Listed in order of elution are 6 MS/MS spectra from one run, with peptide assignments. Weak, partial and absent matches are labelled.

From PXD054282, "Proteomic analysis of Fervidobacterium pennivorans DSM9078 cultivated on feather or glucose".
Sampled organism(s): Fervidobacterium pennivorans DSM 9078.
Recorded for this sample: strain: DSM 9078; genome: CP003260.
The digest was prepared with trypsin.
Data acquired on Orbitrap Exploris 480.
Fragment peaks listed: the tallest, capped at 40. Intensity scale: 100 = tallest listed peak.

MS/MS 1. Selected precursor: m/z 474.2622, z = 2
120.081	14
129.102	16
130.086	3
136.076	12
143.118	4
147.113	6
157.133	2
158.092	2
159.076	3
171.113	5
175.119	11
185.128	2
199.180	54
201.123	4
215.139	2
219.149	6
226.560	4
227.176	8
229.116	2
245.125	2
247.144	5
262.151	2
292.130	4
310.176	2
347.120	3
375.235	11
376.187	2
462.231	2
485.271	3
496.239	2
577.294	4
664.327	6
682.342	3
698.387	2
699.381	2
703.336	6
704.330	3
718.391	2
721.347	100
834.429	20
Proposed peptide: IIGSSDISR
Confidence: 99%
Calculated mass: 946.5084 Da | Observed mass: 946.510 Da
Ion assignments: 175.119 -> y1 | 262.151 -> y2 | 375.235 -> y3 | 577.294 -> y5 | 664.327 -> y6 | 721.347 -> y7 | 834.429 -> y8 | 227.176 -> b2 | 158.092 -> y1-NH3 | 245.125 -> y2-NH3 | 703.336 -> y7-H2O | 199.180 -> a2 | 143.118 -> int IG-CO | 171.113 -> int IG | 201.123 -> int IS | 229.116 -> int DI | 347.120 -> int GSSD

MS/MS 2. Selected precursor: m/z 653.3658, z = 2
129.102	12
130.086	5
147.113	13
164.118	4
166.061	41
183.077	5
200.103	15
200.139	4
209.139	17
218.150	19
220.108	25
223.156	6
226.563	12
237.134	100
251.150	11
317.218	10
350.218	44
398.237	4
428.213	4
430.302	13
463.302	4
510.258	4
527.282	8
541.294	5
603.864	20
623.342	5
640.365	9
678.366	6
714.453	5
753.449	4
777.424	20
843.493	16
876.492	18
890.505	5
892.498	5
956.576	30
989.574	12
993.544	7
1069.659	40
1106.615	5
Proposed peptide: AQLTTLSTIETK
Confidence: 90%
Calculated mass: 1304.7187 Da | Observed mass: 1304.717 Da
Ion assignments: 147.113 -> y1 | 678.366 -> y6 | 892.498 -> y8 | 993.544 -> y9 | 200.103 -> b2 | 129.102 -> y1-H2O | 130.086 -> y1-NH3 | 183.077 -> b2-NH3

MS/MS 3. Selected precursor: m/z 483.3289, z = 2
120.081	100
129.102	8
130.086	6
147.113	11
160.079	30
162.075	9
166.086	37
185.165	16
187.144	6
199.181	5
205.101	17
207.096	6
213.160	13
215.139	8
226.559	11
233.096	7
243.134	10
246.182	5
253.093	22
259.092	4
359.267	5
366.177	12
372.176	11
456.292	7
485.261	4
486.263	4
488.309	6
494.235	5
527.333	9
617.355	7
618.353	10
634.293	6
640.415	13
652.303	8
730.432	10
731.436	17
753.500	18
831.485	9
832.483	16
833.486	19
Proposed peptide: VIILAPIAR
Confidence: 90%
Calculated mass: 964.6433 Da | Observed mass: 964.643 Da
Ion assignments: 456.292 -> y4 | 527.333 -> y5 | 640.415 -> y6 | 753.500 -> y7 | 213.160 -> b2 | 185.165 -> a2
Probable second peptide in the scan: MTLEELVK, 2+, precursor 481.76. Ions: 147.113 -> y1 | 233.096 -> b2 | 246.182 -> y2 | 359.267 -> y3 | 488.309 -> y4 | 617.355 -> y5 | 730.432 -> y6 | 831.485 -> y7

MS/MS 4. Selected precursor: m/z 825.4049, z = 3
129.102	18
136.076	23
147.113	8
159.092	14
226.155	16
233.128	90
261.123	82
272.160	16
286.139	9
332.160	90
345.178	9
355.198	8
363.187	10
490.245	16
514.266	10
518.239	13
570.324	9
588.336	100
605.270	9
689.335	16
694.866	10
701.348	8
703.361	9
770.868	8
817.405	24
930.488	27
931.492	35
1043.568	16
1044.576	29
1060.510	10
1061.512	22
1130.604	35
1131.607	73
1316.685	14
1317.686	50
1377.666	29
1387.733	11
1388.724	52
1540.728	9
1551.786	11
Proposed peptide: TGIMFGEVVYPENFKSEEELR
Confidence: 60%
Observed mass: 2473.193 Da
Ion assignments: 1377.666 -> y11 | 689.335 -> y11++ | 1540.728 -> y12 | 770.868 -> y12++ | 272.160 -> b3 | 136.076 -> Y immonium

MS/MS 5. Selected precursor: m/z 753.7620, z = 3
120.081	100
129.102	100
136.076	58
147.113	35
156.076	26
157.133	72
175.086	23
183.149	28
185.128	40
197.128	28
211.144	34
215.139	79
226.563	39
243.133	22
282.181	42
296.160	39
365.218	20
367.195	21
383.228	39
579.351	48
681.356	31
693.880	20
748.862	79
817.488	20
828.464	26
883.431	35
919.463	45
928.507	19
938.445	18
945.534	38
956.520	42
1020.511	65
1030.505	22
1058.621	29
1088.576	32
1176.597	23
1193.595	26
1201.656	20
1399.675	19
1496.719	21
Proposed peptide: KAVAAAINYDALIQEVLKGSGK
Confidence: 60%
Observed mass: 2258.264 Da
Ion assignments: 147.113 -> y1 | 817.488 -> y8 | 945.534 -> y9 | 1058.621 -> y10 | 1088.576 -> b11 | 1201.656 -> b12 | 129.102 -> y1-H2O | 928.507 -> y9-NH3 | 282.181 -> b3-NH3 | 136.076 -> Y immonium

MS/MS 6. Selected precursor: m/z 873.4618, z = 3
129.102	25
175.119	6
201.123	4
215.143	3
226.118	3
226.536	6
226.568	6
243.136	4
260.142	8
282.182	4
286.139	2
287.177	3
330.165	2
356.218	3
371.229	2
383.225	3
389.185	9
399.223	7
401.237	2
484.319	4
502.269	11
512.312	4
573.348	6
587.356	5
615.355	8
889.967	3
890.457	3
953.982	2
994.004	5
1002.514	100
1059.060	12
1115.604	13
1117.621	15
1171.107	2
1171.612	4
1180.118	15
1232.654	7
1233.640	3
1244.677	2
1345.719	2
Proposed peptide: MKELIPQAYEELIQIMDRLER
Confidence: 90%
Calculated mass: 2617.3608 Da | Observed mass: 2617.364 Da
Ion assignments: 175.119 -> y1 | 573.348 -> y4 | 287.177 -> y4++ | 889.967 -> y14++ | 953.982 -> y15++ | 1002.514 -> y16++ | 1059.060 -> y17++ | 1115.604 -> y18++ | 1180.118 -> y19++ | 260.142 -> b2 | 389.185 -> b3 | 502.269 -> b4 | 615.355 -> b5 | 994.004 -> y16-NH3++ | 1171.107 -> y19-H2O++ | 1171.612 -> y19-NH3++ | 587.356 -> a5 | 226.118 -> int PQ | 243.136 -> int EL | 356.218 -> int ELI | 371.229 -> int KEL